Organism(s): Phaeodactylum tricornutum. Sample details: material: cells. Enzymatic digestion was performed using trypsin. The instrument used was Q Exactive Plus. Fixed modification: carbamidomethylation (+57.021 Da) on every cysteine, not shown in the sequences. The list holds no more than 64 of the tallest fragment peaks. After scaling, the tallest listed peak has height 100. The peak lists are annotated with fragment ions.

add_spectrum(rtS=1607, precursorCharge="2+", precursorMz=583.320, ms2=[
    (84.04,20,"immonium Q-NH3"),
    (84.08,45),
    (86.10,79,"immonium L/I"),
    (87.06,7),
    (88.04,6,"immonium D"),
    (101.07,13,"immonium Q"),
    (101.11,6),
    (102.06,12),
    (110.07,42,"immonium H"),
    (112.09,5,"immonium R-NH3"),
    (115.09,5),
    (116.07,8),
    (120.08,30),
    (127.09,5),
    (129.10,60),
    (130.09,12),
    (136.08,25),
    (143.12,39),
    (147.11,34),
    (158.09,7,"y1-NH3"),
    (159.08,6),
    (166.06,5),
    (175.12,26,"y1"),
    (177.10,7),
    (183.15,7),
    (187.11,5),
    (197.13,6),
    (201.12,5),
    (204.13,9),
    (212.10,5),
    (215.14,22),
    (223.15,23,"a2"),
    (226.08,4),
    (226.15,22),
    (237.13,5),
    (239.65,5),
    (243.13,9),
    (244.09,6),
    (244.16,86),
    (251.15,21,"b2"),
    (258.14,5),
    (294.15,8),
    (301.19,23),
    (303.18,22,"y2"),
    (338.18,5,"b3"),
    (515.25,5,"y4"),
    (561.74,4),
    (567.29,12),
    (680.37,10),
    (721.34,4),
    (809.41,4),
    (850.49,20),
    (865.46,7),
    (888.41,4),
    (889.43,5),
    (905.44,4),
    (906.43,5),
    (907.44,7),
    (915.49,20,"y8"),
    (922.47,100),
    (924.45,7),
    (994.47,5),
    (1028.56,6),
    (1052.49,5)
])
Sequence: HLSSILPDQR
Reliability: near certain, 99%
Mods: none
Chemical formula: C50H84N16O16
Monoisotopic mass: 1164.6251 Da
Explained intensity: 28%
Bonds covered: 5 of 9
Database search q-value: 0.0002
Protein: DNA-directed RNA polymerases I, II, and III subunit RPABC3 (PTTT1_LOCUS41934, A0A8J9T3E5)
Position in protein: 132-141
Taxon: Phaeodactylum tricornutum
Observed mass: 1164.625 Da
Order not fixed by the main ion series: H1-L2, S4-L6, P7-D8